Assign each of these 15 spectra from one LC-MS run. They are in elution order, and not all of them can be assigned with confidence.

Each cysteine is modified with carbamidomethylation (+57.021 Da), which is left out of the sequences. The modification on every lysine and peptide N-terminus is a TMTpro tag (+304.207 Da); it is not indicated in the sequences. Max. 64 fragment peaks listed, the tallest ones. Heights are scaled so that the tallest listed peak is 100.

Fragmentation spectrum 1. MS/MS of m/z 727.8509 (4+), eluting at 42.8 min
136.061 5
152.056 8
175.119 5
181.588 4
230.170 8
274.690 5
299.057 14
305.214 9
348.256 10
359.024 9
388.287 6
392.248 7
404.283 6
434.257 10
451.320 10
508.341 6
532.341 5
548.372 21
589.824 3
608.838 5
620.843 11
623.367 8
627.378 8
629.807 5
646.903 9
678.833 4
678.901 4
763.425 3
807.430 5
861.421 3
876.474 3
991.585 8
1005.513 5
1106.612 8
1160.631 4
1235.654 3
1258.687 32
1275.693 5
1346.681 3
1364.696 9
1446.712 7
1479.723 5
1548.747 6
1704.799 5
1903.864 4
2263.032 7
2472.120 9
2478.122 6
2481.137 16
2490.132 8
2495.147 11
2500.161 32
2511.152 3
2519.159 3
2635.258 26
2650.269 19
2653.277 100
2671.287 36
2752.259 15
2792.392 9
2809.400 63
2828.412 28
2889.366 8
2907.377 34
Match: VQSQEETRS(ph)DEEDRASEPK
Confidence: 80%
Alternatives: VQSQEET(ph)RSDEEDRASEPK [20%]
Same sequence; the site is what is uncertain.
Protein: Zinc finger CCCH domain-containing protein 18 (Zc3h18, Q0P678); Species: Mus musculus
Assignments for the first candidate:
y2++: 274.690
whole tag: 305.214
b1: 404.283
y1: 451.320
b2: 532.341
y2: 548.372
b5: 876.474
y6: 991.585
b6: 1005.513
y7: 1106.612
y8: 1235.654
y9-H2O: 1346.681
y9: 1364.696
b10-H3PO4: 1446.712
y10: 1479.723
y11-H3PO4: 1548.747
b12-H3PO4: 1704.799
y13: 1903.864
b17-H3PO4: 2263.032

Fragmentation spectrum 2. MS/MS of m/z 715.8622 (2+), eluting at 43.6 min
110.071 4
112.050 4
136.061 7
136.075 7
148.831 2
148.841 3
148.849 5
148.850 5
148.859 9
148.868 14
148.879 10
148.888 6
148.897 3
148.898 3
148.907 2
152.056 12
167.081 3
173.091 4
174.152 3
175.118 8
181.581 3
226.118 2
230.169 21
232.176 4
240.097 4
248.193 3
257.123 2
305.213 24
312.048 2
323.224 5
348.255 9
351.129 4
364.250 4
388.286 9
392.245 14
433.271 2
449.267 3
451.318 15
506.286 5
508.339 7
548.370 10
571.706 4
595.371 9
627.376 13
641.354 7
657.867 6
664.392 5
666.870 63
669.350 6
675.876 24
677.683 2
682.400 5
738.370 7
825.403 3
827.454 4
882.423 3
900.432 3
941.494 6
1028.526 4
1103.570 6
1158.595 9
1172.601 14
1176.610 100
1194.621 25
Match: SGGYS(ph)SGK
Confidence: 98%
Protein: Protein disulfide-isomerase A6 (Pdia6, Q922R8); Species: Mus musculus
Assignments:
imm. Y: 136.075
whole tag: 305.213
a1: 364.250
b1: 392.245
b2: 449.267
y1: 451.318
b3: 506.286
y2: 508.339
y3: 595.371
a4: 641.354
y4-H3PO4: 664.392
precursor-H3PO4++: 666.870
b4: 669.350
b5-H3PO4: 738.370
b6-H3PO4: 825.403
y5-H3PO4: 827.454
b7-H3PO4: 882.423
y7-H3PO4: 941.494

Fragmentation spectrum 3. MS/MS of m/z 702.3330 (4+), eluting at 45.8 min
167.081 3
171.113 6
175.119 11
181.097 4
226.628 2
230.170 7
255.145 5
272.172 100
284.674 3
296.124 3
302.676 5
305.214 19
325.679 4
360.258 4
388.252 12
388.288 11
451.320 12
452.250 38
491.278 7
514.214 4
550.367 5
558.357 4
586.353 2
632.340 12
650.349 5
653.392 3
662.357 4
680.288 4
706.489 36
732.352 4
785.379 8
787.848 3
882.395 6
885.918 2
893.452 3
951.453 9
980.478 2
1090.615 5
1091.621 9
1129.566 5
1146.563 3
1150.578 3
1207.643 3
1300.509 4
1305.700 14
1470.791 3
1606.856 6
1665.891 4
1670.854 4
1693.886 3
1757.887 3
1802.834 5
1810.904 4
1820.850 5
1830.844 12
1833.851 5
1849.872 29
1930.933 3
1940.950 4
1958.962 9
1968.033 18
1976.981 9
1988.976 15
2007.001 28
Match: M(ox)PTQSDEEKSPS(ph)PTAEDPR
Confidence: 90%
Alternatives: M(ox)PTQSDEEKS(ph)PSPTAEDPR [5%]
Same sequence; the site is what is uncertain.
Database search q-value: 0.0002; Protein: Metastasis-associated protein MTA3 (Mta3, Q924K8); Species: Mus musculus
Assignments for the first candidate:
y1: 175.119
y2-NH3: 255.145
y2: 272.172
whole tag: 305.214
b1: 452.250
int(PTAED): 514.214
b3-CH4SO: 586.353
b3-H2O: 632.340
b3: 650.349
y7: 785.379
y9-H3PO4: 951.453
y11-H3PO4: 1470.791
b9-CH4SO: 1606.856
b9: 1670.854
b10-CH4SO: 1693.886
b10: 1757.887
y15-H3PO4: 1930.933

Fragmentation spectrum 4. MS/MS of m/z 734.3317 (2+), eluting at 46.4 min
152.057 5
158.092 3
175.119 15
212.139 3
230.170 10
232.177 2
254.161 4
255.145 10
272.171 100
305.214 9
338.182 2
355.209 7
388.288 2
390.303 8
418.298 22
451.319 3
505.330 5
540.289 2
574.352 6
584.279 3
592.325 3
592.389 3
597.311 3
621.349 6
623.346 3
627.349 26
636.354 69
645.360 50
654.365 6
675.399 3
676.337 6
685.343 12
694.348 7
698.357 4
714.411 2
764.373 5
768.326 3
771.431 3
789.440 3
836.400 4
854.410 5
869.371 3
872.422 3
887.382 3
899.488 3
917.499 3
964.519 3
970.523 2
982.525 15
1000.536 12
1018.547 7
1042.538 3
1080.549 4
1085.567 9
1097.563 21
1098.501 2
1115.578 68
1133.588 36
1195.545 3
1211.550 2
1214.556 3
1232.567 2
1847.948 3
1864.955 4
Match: LSS(ph)TGGQT(ph)PR
Confidence: 98%
Protein: Protein IWS1 homolog (Iws1, Q8C1D8); Species: Mus musculus
Assignments:
y1-NH3: 158.092
y1: 175.119
y2-H2O: 254.161
y2-NH3: 255.145
y2: 272.171
whole tag: 305.214
y3-H3PO4: 355.209
a1: 390.303
b1: 418.298
b2: 505.330
y5-H3PO4: 540.289
b3-H3PO4: 574.352
y6-H3PO4: 597.311
b4-H3PO4: 675.399
precursor-H3PO4++: 685.343
y7-H3PO4: 698.357
b6-H3PO4: 789.440
b7-H3PO4: 917.499
b8-H3PO4: 1098.501
b9-H3PO4: 1195.545

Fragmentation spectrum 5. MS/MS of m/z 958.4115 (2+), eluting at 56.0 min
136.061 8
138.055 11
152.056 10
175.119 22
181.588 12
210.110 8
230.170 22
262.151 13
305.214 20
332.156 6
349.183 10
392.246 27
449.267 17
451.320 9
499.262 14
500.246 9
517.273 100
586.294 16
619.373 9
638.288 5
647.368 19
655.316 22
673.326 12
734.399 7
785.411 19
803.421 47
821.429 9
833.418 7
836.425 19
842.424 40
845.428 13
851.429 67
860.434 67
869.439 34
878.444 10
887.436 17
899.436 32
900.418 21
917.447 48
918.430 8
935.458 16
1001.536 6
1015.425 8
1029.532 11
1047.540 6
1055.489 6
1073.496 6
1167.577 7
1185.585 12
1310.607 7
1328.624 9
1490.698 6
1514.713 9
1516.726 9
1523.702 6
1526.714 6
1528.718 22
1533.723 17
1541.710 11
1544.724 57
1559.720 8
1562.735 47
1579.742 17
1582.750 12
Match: SGPTSS(ph)PFSS(ph)PASSR
Confidence: 98%
Assignments:
y1: 175.119
y2: 262.151
whole tag: 305.214
y3-NH3: 332.156
y3: 349.183
b1: 392.246
b2: 449.267
y5-H2O: 499.262
y5-NH3: 500.246
y5: 517.273
y6-H3PO4: 586.294
a4: 619.373
b4: 647.368
y7-H3PO4: 673.326
b5: 734.399
b6-H3PO4: 803.421
y9-H3PO4: 917.447
y9: 1015.425
b8-H3PO4: 1047.540

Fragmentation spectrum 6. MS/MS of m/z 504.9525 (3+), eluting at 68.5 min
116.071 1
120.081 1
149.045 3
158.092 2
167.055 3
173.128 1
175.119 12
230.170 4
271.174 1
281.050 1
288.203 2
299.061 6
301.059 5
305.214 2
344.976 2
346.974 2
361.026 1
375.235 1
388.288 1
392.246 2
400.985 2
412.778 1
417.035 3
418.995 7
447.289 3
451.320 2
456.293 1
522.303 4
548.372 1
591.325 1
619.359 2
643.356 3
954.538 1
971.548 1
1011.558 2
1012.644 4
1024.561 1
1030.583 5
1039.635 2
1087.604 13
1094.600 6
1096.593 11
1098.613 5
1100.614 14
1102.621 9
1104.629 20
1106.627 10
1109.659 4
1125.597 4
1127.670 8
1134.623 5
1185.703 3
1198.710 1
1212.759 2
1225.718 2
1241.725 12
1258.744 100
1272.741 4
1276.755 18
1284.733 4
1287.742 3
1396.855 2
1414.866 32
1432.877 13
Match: SKS(ph)FSLR
Confidence: 90%
Assignments:
imm. F: 120.081
y1-NH3: 158.092
y1: 175.119
y2-NH3: 271.174
y2: 288.203
whole tag: 305.214
y3: 375.235
b1: 392.246
b2++: 412.778
b3-H3PO4++: 447.289
y4: 522.303
y5-H3PO4: 591.325
b5-H3PO4: 1127.670

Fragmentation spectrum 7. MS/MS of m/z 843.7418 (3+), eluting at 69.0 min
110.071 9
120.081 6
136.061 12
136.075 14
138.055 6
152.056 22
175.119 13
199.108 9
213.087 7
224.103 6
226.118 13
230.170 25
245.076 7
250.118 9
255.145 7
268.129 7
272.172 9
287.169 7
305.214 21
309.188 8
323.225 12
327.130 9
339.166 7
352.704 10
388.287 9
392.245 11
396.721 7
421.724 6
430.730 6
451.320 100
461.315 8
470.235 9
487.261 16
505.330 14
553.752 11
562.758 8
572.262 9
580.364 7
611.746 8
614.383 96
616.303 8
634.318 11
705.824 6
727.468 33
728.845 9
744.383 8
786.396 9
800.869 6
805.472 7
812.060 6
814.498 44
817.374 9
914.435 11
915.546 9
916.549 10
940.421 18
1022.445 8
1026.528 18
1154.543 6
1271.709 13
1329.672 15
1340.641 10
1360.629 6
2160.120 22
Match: RSS(ph)SSSTT(ph)PTSATSLYK
Confidence: 20%
Alternatives: RS(ph)SSSSTT(ph)PTSATSLYK [20%]; RSS(ph)SSS(ph)TTPTSATSLYK [10%]; RS(ph)SSSS(ph)TTPTSATSLYK [10%]
Same sequence; the site is what is uncertain.
Assignments for the first candidate:
imm. Y: 136.075
whole tag: 305.214
b3-H3PO4++: 309.188
b4-H3PO4++: 352.704
y1: 451.320
b1: 461.315
y2: 614.383
y3: 727.468
y4: 814.498
y5: 915.546
y5 13C: 916.549
y9: 1271.709

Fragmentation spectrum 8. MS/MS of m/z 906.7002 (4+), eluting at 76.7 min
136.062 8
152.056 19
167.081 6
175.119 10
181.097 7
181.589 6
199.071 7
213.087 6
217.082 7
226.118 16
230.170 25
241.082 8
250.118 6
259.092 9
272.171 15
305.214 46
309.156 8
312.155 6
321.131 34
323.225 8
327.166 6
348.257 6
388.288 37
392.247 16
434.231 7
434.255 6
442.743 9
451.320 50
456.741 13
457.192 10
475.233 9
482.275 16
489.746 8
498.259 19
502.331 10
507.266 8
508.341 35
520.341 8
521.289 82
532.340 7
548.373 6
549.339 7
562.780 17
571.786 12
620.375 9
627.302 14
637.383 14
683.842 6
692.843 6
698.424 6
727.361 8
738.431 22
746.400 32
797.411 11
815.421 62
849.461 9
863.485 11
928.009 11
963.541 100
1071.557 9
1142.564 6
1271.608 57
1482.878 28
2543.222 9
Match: SEPQS(ph)PTEELSEAENESKPQTEGK
Confidence: 99%
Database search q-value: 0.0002; Protein: Sorting nexin-19 (Snx19, Q6P4T1); Species: Mus musculus
Assignments:
int(SE-H2O): 199.071
int(SE): 217.082
int(PQ): 226.118
int(EE-H2O): 241.082
int(EE): 259.092
whole tag: 305.214
int(PQT-H2O): 309.156
int(PQT): 327.166
b1: 392.247
y1: 451.320
int(PTEE): 457.192
y6++: 482.275
int(SK-H2O): 502.331
y2: 508.341
int(SK): 520.341
b2: 521.289
y3: 637.383
y7++: 698.424
y4: 738.431
b4: 746.400
b5-H3PO4: 815.421
y5-NH3: 849.461
y10++: 863.485
y11++: 928.009
y6: 963.541
y14++: 1071.557
b8-H3PO4: 1142.564
b9-H3PO4: 1271.608
y8: 1482.878

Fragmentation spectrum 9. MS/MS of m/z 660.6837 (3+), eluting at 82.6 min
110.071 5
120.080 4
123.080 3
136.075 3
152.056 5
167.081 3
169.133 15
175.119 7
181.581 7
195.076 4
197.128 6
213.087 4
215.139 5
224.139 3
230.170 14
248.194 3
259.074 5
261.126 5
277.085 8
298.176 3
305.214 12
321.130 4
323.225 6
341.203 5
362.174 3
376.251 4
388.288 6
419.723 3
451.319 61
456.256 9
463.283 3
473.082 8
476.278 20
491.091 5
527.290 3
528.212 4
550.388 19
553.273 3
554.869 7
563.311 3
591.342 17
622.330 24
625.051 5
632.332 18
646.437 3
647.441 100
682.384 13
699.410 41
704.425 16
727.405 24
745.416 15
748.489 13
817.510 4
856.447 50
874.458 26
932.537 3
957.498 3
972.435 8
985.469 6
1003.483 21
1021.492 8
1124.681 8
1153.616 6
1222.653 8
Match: GNSS(ph)LEM(ox)LTPVK
Confidence: 98%
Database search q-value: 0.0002; Protein: Nuclear protein MDM1 (Mdm1, Q9D067); Species: Mus musculus
Assignments:
int(TPV): 298.176
whole tag: 305.214
int(M(ox)LT): 362.174
y1: 451.319
b2: 476.278
y2: 550.388
b3: 563.311
b4-H3PO4: 632.332
y3: 647.441
b5-H3PO4: 745.416
y4: 748.489
b6-H3PO4: 874.458
b6: 972.435
b7-H3PO4: 1021.492

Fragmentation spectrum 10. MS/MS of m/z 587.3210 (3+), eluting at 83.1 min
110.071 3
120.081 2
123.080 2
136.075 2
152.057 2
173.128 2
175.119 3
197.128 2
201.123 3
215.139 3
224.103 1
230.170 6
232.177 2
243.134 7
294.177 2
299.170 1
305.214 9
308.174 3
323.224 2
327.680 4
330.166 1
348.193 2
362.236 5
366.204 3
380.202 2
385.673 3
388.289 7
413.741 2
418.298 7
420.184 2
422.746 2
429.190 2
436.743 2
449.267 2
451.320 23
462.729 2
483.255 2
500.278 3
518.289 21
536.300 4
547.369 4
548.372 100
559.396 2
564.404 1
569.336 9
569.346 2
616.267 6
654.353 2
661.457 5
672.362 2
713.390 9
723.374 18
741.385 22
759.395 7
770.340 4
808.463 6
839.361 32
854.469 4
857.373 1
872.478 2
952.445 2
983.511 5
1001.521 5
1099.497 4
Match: GSS(ph)PGSLEIPK
Confidence: 98%
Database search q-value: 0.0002; Protein: Ral GTPase-activating protein subunit alpha-1 (Ralgapa1, Q6GYP7); Species: Mus musculus
Assignments:
int(SL-CO): 173.128
int(SL): 201.123
int(LE-CO): 215.139
int(LE): 243.134
whole tag: 305.214
int(SLE): 330.166
b1: 362.236
b2: 449.267
y1: 451.320
b3-H3PO4: 518.289
y2: 548.372
b3: 616.267
y3: 661.457
b5-H3PO4: 672.362
b6-H3PO4: 759.395
b5: 770.340
b6-H2O: 839.361
b6: 857.373
b7-H3PO4: 872.478
b7-H2O: 952.445
b8-H3PO4: 1001.521
b8: 1099.497

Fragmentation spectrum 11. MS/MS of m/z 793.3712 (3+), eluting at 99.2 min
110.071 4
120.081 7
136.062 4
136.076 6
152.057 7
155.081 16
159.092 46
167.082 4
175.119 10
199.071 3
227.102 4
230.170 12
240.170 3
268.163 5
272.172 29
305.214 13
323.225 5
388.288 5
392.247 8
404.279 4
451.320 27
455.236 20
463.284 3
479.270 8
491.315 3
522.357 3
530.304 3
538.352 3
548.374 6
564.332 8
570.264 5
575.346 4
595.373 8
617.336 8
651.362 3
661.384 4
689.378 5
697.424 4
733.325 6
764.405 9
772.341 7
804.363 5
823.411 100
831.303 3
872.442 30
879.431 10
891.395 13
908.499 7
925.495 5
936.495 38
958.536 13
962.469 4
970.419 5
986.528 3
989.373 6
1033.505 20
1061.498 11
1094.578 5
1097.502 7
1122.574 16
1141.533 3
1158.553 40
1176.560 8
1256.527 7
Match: SATSGDIWPGLSAYDNS(ph)PR
Confidence: 99%
Protein: Bcl-2-associated transcription factor 1 (Bclaf1, Q8K019); Species: Mus musculus
Assignments:
imm. Y: 136.076
int(PG): 155.081
imm. W: 159.092
y1: 175.119
y2: 272.172
whole tag: 305.214
b1: 392.247
y4-H3PO4: 455.236
b2: 463.284
b3: 564.332
y5-H3PO4: 570.264
b4: 651.362
y6-H3PO4: 733.325
y7-H3PO4: 804.363
b6: 823.411
y6: 831.303
y8-H3PO4: 891.395
a7: 908.499
b7: 936.495
y8: 989.373
y10-H3PO4: 1061.498
a8: 1094.578
b8: 1122.574
y11-H3PO4: 1158.553
y11: 1256.527

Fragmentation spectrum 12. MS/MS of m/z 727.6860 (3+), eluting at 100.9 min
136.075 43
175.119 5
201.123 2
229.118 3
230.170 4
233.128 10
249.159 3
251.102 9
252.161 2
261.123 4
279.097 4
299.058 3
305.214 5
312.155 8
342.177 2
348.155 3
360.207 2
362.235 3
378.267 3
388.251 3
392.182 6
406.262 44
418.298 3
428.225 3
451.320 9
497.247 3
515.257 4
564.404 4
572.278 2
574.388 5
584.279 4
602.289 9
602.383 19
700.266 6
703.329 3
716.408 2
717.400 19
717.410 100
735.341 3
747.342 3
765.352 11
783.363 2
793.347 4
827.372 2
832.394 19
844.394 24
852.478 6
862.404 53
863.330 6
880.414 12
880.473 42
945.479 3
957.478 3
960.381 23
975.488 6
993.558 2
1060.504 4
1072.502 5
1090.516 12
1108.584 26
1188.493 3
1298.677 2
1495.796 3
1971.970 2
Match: TPVDYIDLPYSSS(ph)PSR
Confidence: 85%
Alternatives: TPVDYIDLPYSS(ph)SPSR [10%]
Same sequence; the site is what is uncertain.
Protein: Sorbin and SH3 domain-containing protein 1 (Sorbs1, Q62417); Species: Mus musculus
Assignments for the first candidate:
imm. Y: 136.075
y1: 175.119
int(ID-CO): 201.123
int(ID): 229.118
int(PY-CO): 233.128
int(YS): 251.102
int(PY): 261.123
int(DY): 279.097
whole tag: 305.214
int(PVD): 312.155
y3-NH3: 342.177
int(PYS): 348.155
a1: 378.267
int(DYI): 392.182
b1: 406.262
y4-H3PO4: 428.225
y5-H3PO4: 515.257
a3: 574.388
y6-H3PO4: 602.289
b3: 602.383
y6: 700.266
int(PVDYID): 703.329
b4: 717.410
y7-H3PO4: 765.352
a5: 852.478
y8-H3PO4: 862.404
y7: 863.330
b5: 880.473
y8: 960.381
y9-H3PO4: 975.488
b6: 993.558
y10-H3PO4: 1090.516
b7: 1108.584
y10: 1188.493

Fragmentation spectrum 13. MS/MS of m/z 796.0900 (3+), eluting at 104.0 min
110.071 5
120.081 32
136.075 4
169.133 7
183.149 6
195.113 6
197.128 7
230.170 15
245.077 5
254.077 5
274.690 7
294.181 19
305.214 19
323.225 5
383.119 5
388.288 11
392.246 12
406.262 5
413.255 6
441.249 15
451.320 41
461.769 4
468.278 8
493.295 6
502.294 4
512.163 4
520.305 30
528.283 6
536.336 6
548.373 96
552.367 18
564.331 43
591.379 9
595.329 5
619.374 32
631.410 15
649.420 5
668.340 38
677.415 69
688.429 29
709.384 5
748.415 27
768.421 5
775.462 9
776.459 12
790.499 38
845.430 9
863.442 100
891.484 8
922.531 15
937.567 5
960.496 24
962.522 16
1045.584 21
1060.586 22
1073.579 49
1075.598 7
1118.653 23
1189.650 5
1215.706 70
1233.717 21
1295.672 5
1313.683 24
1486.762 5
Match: SQVEDPLPPVFSGT(ph)PK
Confidence: 55%
Alternatives: SQVEDPLPPVFS(ph)GTPK [40%]
Same sequence; the site is what is uncertain.
Protein: Mitogen-activated protein kinase 7 (Mapk7, Q9WVS8); Species: Mus musculus
Assignments for the first candidate:
imm. F: 120.081
int(PV-CO): 169.133
int(PP): 195.113
int(PV): 197.128
int(ED): 245.077
y2++: 274.690
int(PPV): 294.181
whole tag: 305.214
b1: 392.246
int(PPVF): 441.249
y1: 451.320
y6-H3PO4++: 461.769
b2-H2O: 502.294
b2: 520.305
int(PPVFS): 528.283
y2: 548.373
a3: 591.379
b3: 619.374
y3-H3PO4: 631.410
y4-H3PO4: 688.429
b4: 748.415
y5-H3PO4: 775.462
b5-H2O: 845.430
b5: 863.442
y6-H3PO4: 922.531
b6: 960.496
a7: 1045.584
b7: 1073.579
y8-H3PO4: 1118.653
y9-H3PO4: 1215.706
y9-H2O: 1295.672
y9: 1313.683

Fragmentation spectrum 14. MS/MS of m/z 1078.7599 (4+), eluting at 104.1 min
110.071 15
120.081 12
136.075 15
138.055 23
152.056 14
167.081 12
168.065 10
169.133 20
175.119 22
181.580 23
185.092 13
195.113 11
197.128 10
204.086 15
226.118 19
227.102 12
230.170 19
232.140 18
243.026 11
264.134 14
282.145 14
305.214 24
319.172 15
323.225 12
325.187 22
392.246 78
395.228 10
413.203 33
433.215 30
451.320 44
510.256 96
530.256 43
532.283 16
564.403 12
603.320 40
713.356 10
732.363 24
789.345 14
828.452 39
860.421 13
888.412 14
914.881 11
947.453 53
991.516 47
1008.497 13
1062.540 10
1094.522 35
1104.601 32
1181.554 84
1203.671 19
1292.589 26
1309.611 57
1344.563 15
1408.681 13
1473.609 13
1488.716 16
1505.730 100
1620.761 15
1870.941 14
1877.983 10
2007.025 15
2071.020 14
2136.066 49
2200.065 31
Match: SPPNAGYLVM(ox)VS(ph)HGASAEEPPSLDPVQSFSQEAVNSGR
Confidence: 60%
Alternatives: SPPNAGYLVM(ox)VSHGAS(ph)AEEPPSLDPVQSFSQEAVNSGR [35%]
Same sequence; the site is what is uncertain.
Protein: Chondroitin sulfate proteoglycan 4 (Cspg4, Q8VHY0); Species: Mus musculus
Assignments for the first candidate:
imm. H: 110.071
imm. F: 120.081
imm. Y: 136.075
int(PS-H2O): 167.081
int(PV-CO): 169.133
y1: 175.119
int(PS): 185.092
int(PP): 195.113
int(PV): 197.128
int(EP): 227.102
y2: 232.140
int(PPS-H2O): 264.134
int(PPS): 282.145
whole tag: 305.214
y3: 319.172
int(PVQ): 325.187
b1: 392.246
int(PPSL): 395.228
int(PSLD): 413.203
y4: 433.215
int(PPSLD): 510.256
y5: 532.283
y6: 603.320
y7: 732.363
b6: 828.452
y8: 860.421
y9: 947.453
b7: 991.516
y10: 1094.522
b8: 1104.601
y11: 1181.554
b9: 1203.671
y12-NH3: 1292.589
y12: 1309.611
y13: 1408.681
y14-NH3: 1488.716
y14: 1505.730
y15: 1620.761
b16-H3PO4: 1870.941
b18-H3PO4: 2071.020
b19-H3PO4: 2200.065

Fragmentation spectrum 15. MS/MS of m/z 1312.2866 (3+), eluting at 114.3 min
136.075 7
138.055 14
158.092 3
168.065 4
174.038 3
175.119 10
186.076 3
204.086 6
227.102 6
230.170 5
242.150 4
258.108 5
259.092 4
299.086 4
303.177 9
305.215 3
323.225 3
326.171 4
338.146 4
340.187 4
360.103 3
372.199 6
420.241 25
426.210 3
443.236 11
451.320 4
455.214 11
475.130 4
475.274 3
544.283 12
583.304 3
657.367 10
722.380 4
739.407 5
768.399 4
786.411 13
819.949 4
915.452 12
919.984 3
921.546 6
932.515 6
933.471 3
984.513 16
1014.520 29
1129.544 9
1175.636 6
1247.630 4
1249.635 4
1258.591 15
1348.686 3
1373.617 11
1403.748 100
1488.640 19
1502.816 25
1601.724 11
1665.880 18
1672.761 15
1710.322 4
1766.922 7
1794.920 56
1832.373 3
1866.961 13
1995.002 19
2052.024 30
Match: DYRPIPELDVYEAEGLALDDEDVEELTAS(ph)QR
Confidence: 98%
Protein: DNA replication licensing factor MCM2 (Mcm2, P97310); Species: Mus musculus
Assignments:
imm. Y: 136.075
y1-NH3: 158.092
y1: 175.119
int(PE): 227.102
int(GLA): 242.150
int(AEG): 258.108
int(EE): 259.092
y2: 303.177
whole tag: 305.215
int(IPE): 340.187
int(DDE): 360.103
y3-H3PO4: 372.199
b1: 420.241
y4-H3PO4: 443.236
int(PELD): 455.214
int(DDED): 475.130
b5++: 475.274
y5-H3PO4: 544.283
b2: 583.304
y6-H3PO4: 657.367
b3-NH3: 722.380
b3: 739.407
y7-H3PO4: 786.411
y8-H3PO4: 915.452
b5-NH3: 932.515
y9-H3PO4: 1014.520
y10-H3PO4: 1129.544
b7: 1175.636
y11-H3PO4: 1258.591
y12-H3PO4: 1373.617
b9: 1403.748
y13-H3PO4: 1488.640
b10: 1502.816
y14-H3PO4: 1601.724
b11: 1665.880
y15-H3PO4: 1672.761
a12: 1766.922
b12: 1794.920
b14: 1995.002
b15: 2052.024

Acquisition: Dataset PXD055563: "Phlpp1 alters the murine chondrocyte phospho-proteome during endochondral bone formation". Source species: Mus musculus. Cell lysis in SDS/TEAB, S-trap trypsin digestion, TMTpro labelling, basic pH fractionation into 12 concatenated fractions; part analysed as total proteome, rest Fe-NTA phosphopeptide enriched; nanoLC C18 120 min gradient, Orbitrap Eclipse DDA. Sample details: material: chondrocytes; extract: phosphopeptide enriched (Fe-NTA); fraction: 09. Digestion was done with trypsin.